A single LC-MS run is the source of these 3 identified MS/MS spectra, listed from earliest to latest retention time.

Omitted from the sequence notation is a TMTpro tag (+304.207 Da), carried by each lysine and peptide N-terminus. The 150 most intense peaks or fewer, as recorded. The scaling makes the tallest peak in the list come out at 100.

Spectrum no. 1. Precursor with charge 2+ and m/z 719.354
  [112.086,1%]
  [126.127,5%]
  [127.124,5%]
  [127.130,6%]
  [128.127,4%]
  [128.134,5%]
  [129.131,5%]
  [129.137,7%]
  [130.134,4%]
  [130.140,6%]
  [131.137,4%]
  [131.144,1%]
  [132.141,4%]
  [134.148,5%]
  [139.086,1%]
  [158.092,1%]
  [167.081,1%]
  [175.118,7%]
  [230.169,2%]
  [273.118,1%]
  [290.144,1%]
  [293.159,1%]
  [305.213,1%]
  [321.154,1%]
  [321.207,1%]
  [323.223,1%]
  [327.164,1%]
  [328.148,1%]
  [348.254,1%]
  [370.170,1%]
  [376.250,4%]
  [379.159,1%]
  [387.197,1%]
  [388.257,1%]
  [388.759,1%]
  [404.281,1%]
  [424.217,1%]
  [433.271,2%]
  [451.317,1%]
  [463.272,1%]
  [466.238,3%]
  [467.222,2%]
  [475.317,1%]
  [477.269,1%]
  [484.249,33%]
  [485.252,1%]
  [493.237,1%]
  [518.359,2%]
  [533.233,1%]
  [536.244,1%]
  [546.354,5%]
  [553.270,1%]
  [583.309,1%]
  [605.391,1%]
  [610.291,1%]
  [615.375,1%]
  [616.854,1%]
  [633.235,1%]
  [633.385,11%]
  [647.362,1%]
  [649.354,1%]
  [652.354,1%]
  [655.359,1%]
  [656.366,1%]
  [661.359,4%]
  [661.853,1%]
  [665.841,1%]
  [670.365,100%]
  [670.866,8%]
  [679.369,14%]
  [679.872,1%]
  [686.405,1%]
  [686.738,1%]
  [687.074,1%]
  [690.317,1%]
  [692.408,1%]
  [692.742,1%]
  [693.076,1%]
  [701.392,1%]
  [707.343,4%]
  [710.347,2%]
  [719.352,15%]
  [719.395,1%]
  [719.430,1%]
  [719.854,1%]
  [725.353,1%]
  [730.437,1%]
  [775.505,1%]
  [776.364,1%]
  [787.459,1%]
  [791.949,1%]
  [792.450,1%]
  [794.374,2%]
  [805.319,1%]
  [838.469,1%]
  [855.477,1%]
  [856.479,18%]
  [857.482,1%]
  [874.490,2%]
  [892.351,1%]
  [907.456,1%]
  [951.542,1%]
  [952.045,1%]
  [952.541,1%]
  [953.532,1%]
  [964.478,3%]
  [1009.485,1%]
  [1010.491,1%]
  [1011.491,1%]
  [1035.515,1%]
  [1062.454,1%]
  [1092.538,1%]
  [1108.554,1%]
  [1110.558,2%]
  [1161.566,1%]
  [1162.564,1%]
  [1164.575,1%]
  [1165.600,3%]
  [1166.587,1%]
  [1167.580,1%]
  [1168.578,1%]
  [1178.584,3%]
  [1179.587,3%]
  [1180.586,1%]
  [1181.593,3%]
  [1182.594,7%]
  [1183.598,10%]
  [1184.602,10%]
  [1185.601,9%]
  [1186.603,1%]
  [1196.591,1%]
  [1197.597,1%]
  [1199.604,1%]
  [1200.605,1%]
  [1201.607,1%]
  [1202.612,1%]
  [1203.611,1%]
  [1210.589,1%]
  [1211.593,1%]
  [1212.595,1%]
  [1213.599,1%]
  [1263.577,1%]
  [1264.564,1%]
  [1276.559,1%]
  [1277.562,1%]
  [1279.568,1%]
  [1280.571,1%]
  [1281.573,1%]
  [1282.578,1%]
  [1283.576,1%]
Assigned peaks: 112.09 [R-NH3 immonium], 126.13 [tag reporter], 127.12 [tag reporter], 127.13 [tag reporter], 128.13 [tag reporter], 128.13 [tag reporter], 129.13 [tag reporter], 129.14 [tag reporter], 130.13 [tag reporter], 130.14 [tag reporter], 131.14 [tag reporter], 131.14 [tag reporter], 132.14 [tag reporter], 134.15 [tag reporter], 158.09 [y1-NH3+], 175.12 [y1+], 273.12 [y2-NH3+], 290.14 [y2+], 305.21 [tag ion], 348.25 [a1+], 370.17 [y3-NH3+], 376.25 [b1+], 387.20 [y3+], 433.27 [b2+], 466.24 [y4-H2O+], 467.22 [y4-NH3+], 484.25 [y4+], 485.25 [y4+ 13C], 518.36 [a3+], 546.35 [b3+], 553.27 [y5-H3PO4+], 605.39 [a4+], 610.29 [y6-H3PO4+], 615.38 [b4-H2O+], 633.24 [y5-H2O+], 633.39 [b4+], 670.37 [precursor-H3PO4++], 670.87 [precursor-H3PO4++ 13C], 707.34 [y7-H3PO4+], 710.35 [precursor-H2O++], 719.35 [precursor++], 719.85 [precursor++ 13C], 730.44 [b5+], 787.46 [b6+], 794.37 [y8-H3PO4+], 805.32 [y7+], 856.48 [b7-H3PO4+], 857.48 [b7-H3PO4+ 13C], 892.35 [y8+], 907.46 [y9-H3PO4+], 953.53 [b8-H3PO4+], 964.48 [y10-H3PO4+], 1062.45 [y10+], 1165.60 [b10-H3PO4+], 1263.58 [b10+]
Peptide candidates:
- AGLSPGS[Phospho]PPDR: 99%

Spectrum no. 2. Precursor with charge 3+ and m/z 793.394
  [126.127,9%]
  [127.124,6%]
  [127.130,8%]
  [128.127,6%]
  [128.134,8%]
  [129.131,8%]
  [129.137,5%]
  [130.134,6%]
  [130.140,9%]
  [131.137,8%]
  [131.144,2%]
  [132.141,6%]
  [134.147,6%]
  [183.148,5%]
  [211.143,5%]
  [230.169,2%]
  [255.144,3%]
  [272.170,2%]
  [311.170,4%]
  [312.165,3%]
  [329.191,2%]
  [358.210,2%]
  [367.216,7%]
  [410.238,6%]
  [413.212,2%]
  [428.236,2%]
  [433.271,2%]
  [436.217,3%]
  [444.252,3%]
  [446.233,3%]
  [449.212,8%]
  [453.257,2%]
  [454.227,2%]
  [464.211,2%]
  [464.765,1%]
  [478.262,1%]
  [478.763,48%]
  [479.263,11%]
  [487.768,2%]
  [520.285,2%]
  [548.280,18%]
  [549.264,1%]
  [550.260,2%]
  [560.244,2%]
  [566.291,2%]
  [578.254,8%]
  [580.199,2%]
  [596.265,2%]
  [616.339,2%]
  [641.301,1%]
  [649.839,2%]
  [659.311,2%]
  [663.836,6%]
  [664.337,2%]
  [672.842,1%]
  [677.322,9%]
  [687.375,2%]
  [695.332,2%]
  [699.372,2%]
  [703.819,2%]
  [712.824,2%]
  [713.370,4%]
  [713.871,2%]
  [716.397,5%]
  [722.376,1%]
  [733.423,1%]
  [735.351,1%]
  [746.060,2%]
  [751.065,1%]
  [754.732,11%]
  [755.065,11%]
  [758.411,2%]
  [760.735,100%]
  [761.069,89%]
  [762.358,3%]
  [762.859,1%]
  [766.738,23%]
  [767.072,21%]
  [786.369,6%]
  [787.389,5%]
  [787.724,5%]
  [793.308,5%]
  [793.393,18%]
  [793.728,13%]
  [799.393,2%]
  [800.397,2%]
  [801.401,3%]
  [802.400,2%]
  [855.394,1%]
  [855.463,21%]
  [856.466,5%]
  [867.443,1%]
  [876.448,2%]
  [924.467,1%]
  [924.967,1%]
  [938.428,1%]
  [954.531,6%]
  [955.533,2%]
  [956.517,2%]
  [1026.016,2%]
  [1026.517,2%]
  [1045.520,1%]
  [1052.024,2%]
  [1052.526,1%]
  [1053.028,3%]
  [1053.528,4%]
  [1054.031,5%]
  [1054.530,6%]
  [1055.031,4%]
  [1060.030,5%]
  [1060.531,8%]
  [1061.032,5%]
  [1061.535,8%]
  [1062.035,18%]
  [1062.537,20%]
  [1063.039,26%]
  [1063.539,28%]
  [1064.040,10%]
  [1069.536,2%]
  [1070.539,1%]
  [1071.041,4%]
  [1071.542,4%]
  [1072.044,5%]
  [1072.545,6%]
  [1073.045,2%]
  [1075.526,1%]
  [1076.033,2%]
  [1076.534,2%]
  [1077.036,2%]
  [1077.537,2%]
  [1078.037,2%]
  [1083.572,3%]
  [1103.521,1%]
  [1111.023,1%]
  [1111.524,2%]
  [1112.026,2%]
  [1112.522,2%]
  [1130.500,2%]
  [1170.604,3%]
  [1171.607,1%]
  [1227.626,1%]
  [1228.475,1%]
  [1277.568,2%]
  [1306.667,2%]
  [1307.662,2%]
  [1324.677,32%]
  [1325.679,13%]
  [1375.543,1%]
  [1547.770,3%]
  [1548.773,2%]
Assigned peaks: 126.13 [tag reporter], 127.12 [tag reporter], 127.13 [tag reporter], 128.13 [tag reporter], 128.13 [tag reporter], 129.13 [tag reporter], 129.14 [tag reporter], 130.13 [tag reporter], 130.14 [tag reporter], 131.14 [tag reporter], 131.14 [tag reporter], 132.14 [tag reporter], 134.15 [tag reporter], 255.14 [y2-NH3+], 272.17 [y2+], 312.17 [y3-NH3+], 329.19 [y3+], 358.21 [b4-H2O++], 367.22 [b4++], 413.21 [y4-NH3+], 428.24 [y9++], 433.27 [b1+], 444.25 [b6++], 478.76 [b7-H3PO4++], 479.26 [b7-H3PO4++ 13C], 616.34 [y6+], 663.84 [b11-H3PO4++], 664.34 [b11-H3PO4++ 13C], 687.38 [y7+], 703.82 [b11-H2O++], 712.82 [b11++], 713.37 [b12-H3PO4++], 713.87 [b12-H3PO4++ 13C], 716.40 [b4-NH3+], 733.42 [b4+], 758.41 [y8+], 760.74 [precursor-H3PO4+++], 761.07 [precursor-H3PO4+++ 13C], 762.36 [b12++], 762.86 [b12++ 13C], 787.39 [precursor-H2O+++], 787.72 [precursor-H2O+++ 13C], 793.39 [precursor+++], 793.73 [precursor+++ 13C], 855.46 [y9+], 856.47 [y9+ 13C], 876.45 [b16-H3PO4++], 924.47 [y20-H3PO4++], 924.97 [y20-H3PO4++ 13C], 954.53 [y10+], 955.53 [y10+ 13C], 956.52 [b7-H3PO4+], 1083.57 [y11+], 1170.60 [y12+], 1171.61 [y12+ 13C], 1227.63 [y13+], 1306.67 [y14-H2O+], 1307.66 [y14-H2O+ 13C], 1324.68 [y14+], 1325.68 [y14+ 13C], 1547.77 [y17-H3PO4+], 1548.77 [y17-H3PO4+ 13C]
Peptide candidates:
- QGSRPGS[Phospho]PGSEVPAASVTGPR: 99%

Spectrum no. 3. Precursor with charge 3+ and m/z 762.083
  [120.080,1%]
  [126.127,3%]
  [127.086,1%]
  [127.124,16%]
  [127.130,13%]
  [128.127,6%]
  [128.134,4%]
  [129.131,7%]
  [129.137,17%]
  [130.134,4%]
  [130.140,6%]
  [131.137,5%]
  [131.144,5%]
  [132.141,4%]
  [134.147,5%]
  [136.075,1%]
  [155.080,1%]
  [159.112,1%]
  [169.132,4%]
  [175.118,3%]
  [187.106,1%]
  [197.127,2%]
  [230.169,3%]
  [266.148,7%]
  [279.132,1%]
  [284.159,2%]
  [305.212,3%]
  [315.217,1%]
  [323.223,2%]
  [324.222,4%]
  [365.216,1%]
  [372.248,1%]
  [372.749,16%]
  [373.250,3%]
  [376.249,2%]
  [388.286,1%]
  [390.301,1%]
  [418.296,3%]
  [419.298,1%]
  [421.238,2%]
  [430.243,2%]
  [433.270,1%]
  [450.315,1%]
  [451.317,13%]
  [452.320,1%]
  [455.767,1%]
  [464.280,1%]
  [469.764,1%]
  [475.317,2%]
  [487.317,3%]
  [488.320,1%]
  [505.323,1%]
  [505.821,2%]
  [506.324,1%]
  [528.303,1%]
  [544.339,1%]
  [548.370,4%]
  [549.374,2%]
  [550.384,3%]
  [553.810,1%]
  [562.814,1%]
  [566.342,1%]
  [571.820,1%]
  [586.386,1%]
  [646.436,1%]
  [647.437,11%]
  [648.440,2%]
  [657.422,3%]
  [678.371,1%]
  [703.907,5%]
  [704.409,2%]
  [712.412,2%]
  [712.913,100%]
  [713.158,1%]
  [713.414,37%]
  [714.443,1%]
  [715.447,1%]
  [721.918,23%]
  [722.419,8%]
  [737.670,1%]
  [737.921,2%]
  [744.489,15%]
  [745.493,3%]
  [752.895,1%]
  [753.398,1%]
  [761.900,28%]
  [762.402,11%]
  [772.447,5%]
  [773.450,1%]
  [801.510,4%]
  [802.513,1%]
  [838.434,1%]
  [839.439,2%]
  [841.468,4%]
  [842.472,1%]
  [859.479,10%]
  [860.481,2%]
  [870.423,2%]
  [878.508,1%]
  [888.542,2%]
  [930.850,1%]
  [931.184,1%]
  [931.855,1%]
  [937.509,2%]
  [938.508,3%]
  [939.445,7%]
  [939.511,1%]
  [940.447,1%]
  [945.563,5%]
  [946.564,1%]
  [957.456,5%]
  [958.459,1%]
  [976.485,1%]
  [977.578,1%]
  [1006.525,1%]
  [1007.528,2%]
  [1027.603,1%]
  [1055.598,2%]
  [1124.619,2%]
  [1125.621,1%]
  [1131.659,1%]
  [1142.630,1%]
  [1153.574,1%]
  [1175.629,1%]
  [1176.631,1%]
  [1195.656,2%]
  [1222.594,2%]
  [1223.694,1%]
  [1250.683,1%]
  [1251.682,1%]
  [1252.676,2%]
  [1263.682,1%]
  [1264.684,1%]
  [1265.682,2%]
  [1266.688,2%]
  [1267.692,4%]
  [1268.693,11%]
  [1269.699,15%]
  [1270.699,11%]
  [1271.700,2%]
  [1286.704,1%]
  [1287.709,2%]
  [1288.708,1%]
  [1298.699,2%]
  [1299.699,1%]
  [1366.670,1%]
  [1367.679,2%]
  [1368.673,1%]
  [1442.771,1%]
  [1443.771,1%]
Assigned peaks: 126.13 [tag reporter], 127.12 [tag reporter], 127.13 [tag reporter], 128.13 [tag reporter], 128.13 [tag reporter], 129.13 [tag reporter], 129.14 [tag reporter], 130.13 [tag reporter], 130.14 [tag reporter], 131.14 [tag reporter], 131.14 [tag reporter], 132.14 [tag reporter], 134.15 [tag reporter], 266.15 [internal SPV-H2O], 284.16 [internal SPV], 305.21 [tag ion], 324.22 [y3++], 372.75 [y4++], 373.25 [y4++ 13C], 376.25 [b1+], 451.32 [y1+], 452.32 [y1+ 13C], 464.28 [y7-H2O++], 475.32 [b2+], 544.34 [b3-H3PO4+], 550.38 [y2+], 647.44 [y3+], 648.44 [y3+ 13C], 657.42 [b4-H3PO4+], 744.49 [y4+], 745.49 [y4+ 13C], 772.45 [b5-H3PO4+], 773.45 [b5-H3PO4+ 13C], 801.51 [y5+], 802.51 [y5+ 13C], 859.48 [b6-H3PO4+], 860.48 [b6-H3PO4+ 13C], 870.42 [b5+], 888.54 [y6+], 939.45 [b6-H2O+], 940.45 [b6-H2O+ 13C], 945.56 [y7+], 946.56 [y7+ 13C], 957.46 [b6+], 958.46 [b6+ 13C], 1027.60 [y8-NH3+], 1055.60 [b8-H3PO4+], 1131.66 [y9+], 1142.63 [b9-H3PO4+], 1153.57 [b8+], 1222.59 [b9-H2O+], 1442.77 [b13-H3PO4+], 1443.77 [b13-H3PO4+ 13C]
Peptide candidates:
- AVS[Phospho]LDSPVSVGSGPPVK: 98%

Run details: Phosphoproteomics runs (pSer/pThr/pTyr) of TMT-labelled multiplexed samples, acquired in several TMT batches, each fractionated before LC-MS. Sample details: fraction: 5. Proteolytic enzyme: trypsin. Note that fragmentation was by HCD.